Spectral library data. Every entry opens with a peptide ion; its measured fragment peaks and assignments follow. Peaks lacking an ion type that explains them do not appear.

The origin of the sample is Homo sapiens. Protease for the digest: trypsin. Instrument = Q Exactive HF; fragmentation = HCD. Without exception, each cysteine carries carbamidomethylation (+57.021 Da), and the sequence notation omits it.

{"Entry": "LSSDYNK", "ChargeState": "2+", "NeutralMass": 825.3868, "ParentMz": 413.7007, "peak_mz": [129.102, 130.087, 136.076, 147.113, 173.128, 183.112, 201.123, 244.128, 261.156, 290.099, 424.221, 539.248, 626.276, 713.310], "h": [76, 22, 42, 36, 24, 11, 100, 7, 16, 7, 11, 4, 23, 39], "assignment": ["y1-H2O", "y1-NH3", "immonium Y", "y1", "a2", "b2-H2O", "b2", "y2-NH3", "y2", "internal SSD", "y3", "y4", "y5", "y6"]}
Certainty: 0.99

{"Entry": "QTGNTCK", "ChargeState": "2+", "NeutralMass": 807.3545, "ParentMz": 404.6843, "peak_mz": [101.071, 101.107, 129.102, 130.087, 133.043, 147.113, 148.114, 159.076, 172.071, 202.118, 212.103, 213.087, 230.114, 253.108, 259.142, 262.084, 273.118, 281.125, 281.618, 289.131, 290.115, 307.143, 332.143, 383.167, 390.178, 395.679, 408.192, 484.216, 485.198, 505.208, 522.232, 561.244, 562.230, 579.256, 680.300], "h": [18, 6, 81, 44, 18, 100, 4, 7, 9, 10, 17, 29, 5, 4, 7, 11, 8, 5, 14, 5, 5, 55, 5, 9, 6, 97, 38, 8, 6, 11, 15, 5, 33, 72, 17], "assignment": ["a1", "immonium K", "y1-H2O", "y1-NH3", "immonium C(cam)", "y1", "y1 13C", "internal TG", "internal GN", "a2", "b2-H2O", "b2-NH3", "b2", "y4-NH3²⁺", "a3", "internal TC", "internal TGN", "y5-H2O²⁺", "y5-NH3²⁺", "y2-H2O", "y2-NH3", "y2", "y6-NH3²⁺", "b4-H2O", "y3-H2O", "precursor-H2O²⁺", "y3", "b5-H2O", "b5-NH3", "y4-NH3", "y4", "y5-H2O", "y5-NH3", "y5", "y6"]}
Certainty: 0.99